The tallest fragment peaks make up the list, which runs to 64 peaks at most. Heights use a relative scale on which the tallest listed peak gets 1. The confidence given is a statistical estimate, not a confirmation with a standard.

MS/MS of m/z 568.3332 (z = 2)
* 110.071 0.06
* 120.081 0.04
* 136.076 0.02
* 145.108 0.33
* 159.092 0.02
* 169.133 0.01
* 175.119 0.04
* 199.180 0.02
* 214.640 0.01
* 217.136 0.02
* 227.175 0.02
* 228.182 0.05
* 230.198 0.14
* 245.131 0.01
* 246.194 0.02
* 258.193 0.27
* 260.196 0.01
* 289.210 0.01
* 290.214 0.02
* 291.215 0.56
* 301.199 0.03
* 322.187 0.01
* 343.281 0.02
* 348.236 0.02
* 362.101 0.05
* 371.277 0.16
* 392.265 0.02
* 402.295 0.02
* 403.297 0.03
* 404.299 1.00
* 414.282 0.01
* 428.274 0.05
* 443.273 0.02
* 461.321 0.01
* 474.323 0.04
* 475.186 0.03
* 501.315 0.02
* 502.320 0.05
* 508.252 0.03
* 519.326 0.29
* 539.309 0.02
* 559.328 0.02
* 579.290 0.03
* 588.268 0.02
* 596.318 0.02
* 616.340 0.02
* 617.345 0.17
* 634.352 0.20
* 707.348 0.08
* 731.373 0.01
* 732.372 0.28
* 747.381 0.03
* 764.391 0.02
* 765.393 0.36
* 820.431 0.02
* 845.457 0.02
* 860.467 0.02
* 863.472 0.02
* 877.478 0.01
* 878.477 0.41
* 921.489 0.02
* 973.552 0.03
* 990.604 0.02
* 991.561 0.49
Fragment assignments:
291.22	y1
404.30	y2
519.33	y3
634.35	y4
765.39	y5
878.48	y6
258.19	b1
371.28	b2
502.32	b3
617.35	b4
732.37	b5
845.46	b6
501.32	y3-H2O
616.34	y4-H2O
747.38	y5-H2O
860.47	y6-H2O
230.20	a1
343.28	a2
474.32	a3
559.33	parent-H2O++
217.14	int. LM-CO
245.13	int. LM
362.10	int. MDD
475.19	int. LMDD
145.11	tag ion
Candidates, best first:
1) [+144.1021]-LLMDDLK[+144.1021]: confident, 99%
Mods: an iTRAQ 4-plex tag on the N-terminus and an iTRAQ 4-plex tag on K7; Calculated monoisotopic mass: 1134.6562 Da; Precursor error: -3.8 ppm; Bonds covered: 6 of 6; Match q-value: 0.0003; Protein match: Long-chain-fatty-acid--CoA ligase 1 (Acsl1, P41216); Residues: 351-357; Protein's organism: Mus musculus; Precursor neutral mass: 1134.652 Da

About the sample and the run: The sample was prepared from Mus musculus. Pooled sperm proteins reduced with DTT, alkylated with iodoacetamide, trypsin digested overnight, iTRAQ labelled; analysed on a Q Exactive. Sample conditions: material: sperm; itraq mix: Cmtm4 knockout and wild type. Digestion protease: trypsin. MS/MS acquired on Q Exactive.